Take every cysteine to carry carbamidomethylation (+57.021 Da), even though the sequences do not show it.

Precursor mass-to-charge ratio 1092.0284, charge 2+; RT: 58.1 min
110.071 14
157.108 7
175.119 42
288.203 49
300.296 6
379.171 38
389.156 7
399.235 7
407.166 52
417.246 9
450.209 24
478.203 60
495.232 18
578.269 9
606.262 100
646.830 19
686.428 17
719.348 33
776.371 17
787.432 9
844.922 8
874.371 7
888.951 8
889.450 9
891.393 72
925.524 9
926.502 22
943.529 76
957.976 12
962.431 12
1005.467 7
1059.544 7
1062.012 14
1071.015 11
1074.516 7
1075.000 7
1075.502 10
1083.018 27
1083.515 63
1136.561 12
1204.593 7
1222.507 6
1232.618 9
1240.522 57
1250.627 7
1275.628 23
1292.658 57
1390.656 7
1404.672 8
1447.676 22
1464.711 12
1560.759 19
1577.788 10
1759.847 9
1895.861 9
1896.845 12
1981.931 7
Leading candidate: [-17.0265]-QASHAQLGDAYDQEIRELR, probability 99%
Modifications: cyclisation to pyroglutamate on the N-terminus | Calculated monoisotopic mass: 2182.0403 Da | Precursor error: +0.9 ppm | Matched intensity: 87% | Backbone bonds with an ion: 12 of 18
Fragment annotation:
175.12 y1
288.20 y2
417.25 y3
686.43 y5
943.53 y7
1292.66 y10
646.83 y10++
1464.71 y12
1577.79 y13
888.95 y15++
407.17 b4
478.20 b5
606.26 b6
719.35 b7
776.37 b8
891.39 b9
962.43 b10
1240.52 b12
1895.86 b17
157.11 y1-H2O
399.24 y3-H2O
925.52 y7-H2O
926.50 y7-NH3
1204.59 y9-NH3
1275.63 y10-NH3
1390.66 y11-NH3
1447.68 y12-NH3
1560.76 y13-NH3
844.92 y14-NH3++
1759.85 y15-NH3
389.16 b4-H2O
874.37 b9-NH3
1222.51 b12-H2O
379.17 a4
450.21 a5
578.27 a6
1083.02 prec-H2O++
1083.52 prec-NH3++
110.07 imm. H
889.45 y15++ M+1

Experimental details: Organism: Homo sapiens. Experimental condition: clinical group: histologically normal; time: adult; material: frontal cortex; extract: basic reversed-phase peptide fractionation; method: basic reversed-phase fractionation, LTQ Orbitrap Elite; fraction: 10. Digested with trypsin. The spectra were recorded with HCD fragmentation.